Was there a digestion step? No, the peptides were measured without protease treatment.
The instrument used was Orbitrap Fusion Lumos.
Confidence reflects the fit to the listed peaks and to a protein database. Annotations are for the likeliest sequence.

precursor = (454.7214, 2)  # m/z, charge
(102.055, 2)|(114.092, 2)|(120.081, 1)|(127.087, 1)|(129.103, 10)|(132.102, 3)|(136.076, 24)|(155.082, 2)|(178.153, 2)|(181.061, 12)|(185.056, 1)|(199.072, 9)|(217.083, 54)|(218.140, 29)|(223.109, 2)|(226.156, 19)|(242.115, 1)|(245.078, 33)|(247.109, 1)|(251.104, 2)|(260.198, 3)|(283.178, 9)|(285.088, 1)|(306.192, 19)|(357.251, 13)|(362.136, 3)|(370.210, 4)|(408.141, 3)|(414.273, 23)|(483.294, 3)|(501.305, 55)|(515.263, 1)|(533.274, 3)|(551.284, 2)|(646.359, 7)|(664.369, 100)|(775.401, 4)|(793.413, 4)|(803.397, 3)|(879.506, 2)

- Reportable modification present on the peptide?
  None.

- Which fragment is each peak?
  y(1) (132.102), y(2) (260.198), y(3) (357.251), y(4) (414.273), y(5) (501.305), y(6) (664.369), y(7) (793.413), b(2) (245.078), b(3) (408.141), y(1)-H2O (114.092), y(5)-H2O (483.294), y(6)-H2O (646.359), y(7)-H2O (775.401), a(2) (217.083), int(GP-CO) (127.087), int(GP) (155.082), int(YS-CO) (223.109), int(PK) (226.156), int(SGP) (242.115), int(YS) (251.104), int(GPK) (283.178), int(SGPK) (370.210), imm E (102.055), imm Y (136.076)

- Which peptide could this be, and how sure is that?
  DEYSGPKL
Confidence in the match: high